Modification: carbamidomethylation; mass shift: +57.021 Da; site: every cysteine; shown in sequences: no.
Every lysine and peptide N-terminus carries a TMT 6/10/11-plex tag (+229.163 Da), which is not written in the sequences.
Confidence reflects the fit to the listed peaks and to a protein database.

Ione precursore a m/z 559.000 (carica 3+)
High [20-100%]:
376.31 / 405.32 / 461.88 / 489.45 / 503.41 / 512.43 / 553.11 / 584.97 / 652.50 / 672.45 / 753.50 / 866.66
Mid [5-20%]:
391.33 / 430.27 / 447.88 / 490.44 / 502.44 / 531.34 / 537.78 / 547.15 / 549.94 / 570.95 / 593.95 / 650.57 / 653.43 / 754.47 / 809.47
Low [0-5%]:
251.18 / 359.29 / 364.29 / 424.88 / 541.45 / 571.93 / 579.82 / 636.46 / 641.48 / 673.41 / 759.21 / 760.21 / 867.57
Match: EAELHLTYLK, 0.99
Molecular formula: C72[13C]8H129N15[15N]2O21
Theoretical neutral mass: 1673.9758 Da
Bond coverage: 7 of 9
Protein: RING finger protein 214 (RNF214, Q8ND24)
Protein positions: 373-382
Residues the ladder does not order: E1-A2, E3-L4
Marked peaks:
- 405.32: b5++
- 753.50: y4+
- 553.11: precursor-H2O+++
- 512.43: b7++
- 461.88: b6++
- 489.45: y2+
- 652.50: y3+
- 503.41: b7-H2O++
- 584.97: b8-H2O++
- 672.45: b4+
- 376.31: y1+
- 866.66: y5+
- 593.95: b8++
- 650.57: b9++
- 809.47: b5+
- 549.94: y7-H2O++
- 490.44: y2+ isotope
- 754.47: y4+ isotope
- 531.34: a3+
- 430.27: b2+
- 502.44: y6++
- 653.43: y3+ isotope
- 673.41: b4+ isotope
- 424.88: y5-H2O++
- 867.57: y5+ isotope
- 641.48: b9-H2O++

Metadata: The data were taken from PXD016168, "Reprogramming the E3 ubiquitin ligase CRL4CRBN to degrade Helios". This sample is of Homo sapiens origin. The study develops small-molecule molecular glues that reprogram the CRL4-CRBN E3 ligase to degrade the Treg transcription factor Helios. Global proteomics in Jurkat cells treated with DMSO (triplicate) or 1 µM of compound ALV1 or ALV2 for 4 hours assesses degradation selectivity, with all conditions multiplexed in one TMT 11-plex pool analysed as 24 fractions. Sample details: run type: fraction series; strain: Jurkat; material: cells; health: T-cell acute lymphoblastic leukemia cell line; time: 4 hours; tmt channels: vehicle (DMSO) x3, ALV1 1 µM, ALV2 1 µM; fraction: 24. The peptides come from proteins digested with trypsin. How were the spectra acquired? On Orbitrap Fusion Lumos, using CID. MS2 resolution: low (0.5 m/z tolerance).